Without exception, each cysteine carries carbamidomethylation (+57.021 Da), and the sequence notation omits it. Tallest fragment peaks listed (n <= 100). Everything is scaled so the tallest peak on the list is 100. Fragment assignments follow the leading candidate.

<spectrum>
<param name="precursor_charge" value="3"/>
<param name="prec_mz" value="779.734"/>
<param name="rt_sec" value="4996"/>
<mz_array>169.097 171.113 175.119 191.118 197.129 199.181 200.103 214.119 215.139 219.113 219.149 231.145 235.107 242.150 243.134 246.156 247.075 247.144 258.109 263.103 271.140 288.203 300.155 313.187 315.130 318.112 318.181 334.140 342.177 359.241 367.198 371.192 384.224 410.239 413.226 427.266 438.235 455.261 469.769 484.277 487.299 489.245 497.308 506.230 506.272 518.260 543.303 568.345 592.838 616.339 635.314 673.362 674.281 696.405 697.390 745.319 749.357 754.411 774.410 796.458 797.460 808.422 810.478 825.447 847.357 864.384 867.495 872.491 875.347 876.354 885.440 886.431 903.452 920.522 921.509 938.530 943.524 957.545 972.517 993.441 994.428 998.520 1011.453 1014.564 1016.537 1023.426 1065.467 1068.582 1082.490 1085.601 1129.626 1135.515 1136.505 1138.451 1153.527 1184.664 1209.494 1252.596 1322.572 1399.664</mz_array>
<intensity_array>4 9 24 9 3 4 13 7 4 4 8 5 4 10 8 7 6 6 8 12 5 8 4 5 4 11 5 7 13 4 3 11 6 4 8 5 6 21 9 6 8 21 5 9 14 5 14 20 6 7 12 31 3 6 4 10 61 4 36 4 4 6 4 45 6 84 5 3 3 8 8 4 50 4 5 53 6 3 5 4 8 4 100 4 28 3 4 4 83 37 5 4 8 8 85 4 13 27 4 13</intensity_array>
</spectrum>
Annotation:
ion	m/z
y1	175.119
y2	288.203
y3	506.272
y4	635.314
y5	749.357
y6	864.384
y7	1011.453
y7(2+)	506.230
y8	1082.490
y9	1153.527
y10	1252.596
y11	1399.664
y16(2+)	998.520
b3	214.119
b4	342.177
b5	455.261
b6	568.345
b7	696.405
b8	825.447
b9	938.530
b10	1085.601
b11	1184.664
y3-NH3	489.245
y6-NH3	847.357
y7-H2O	993.441
y7-NH3	994.428
y8-NH3	1065.467
y9-H2O	1135.515
y9-NH3	1136.505
b5-NH3	438.235
b8-NH3	808.422
b9-H2O	920.522
b9-NH3	921.509
a5	427.266
int(VA)	171.113
int(AF-CO)	191.118
int(AQ)	200.103
int(EL-CO)	215.139
int(AF)	219.113
int(FV-CO)	219.149
int(FD-CO)	235.107
int(QL)	242.150
int(EL)	243.134
int(FV)	247.144
int(QE)	258.109
int(FD)	263.103
int(AAQ)	271.140
int(AQL)	313.187
int(FVA)	318.181
int(AFD)	334.140
int(IQE)	371.192
int(AAQL)	384.224
int(LIQE)	484.277
int(QELF)	518.260
Assignment: AAAQLIQELFVAAFDNEW(diox)LR [strong, 90%]
Modifications: dioxidation on W18
Bonds covered: 17 of 19
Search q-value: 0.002
Protein: Carbamoyl dehydratase HypE (hypE, P31905)
Position in protein: 30-49
Taxon: Cupriavidus necator
Neutral mass: 2336.180 Da
Order taken from the database: none

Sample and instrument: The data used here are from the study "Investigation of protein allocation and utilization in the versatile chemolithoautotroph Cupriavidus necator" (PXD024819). This sample is of Cupriavidus necator H16 origin. Experimental condition: strain: H16 (DSM 428); genome: GCA_000009285.2; material: whole cells; setting: chemostat steady state; medium: minimal medium, ammonium limitation (fructose carbon source); dilution rate: 0.20 per hour. Enzymatic digestion was performed using trypsin. Measured on Q Exactive HF (HCD).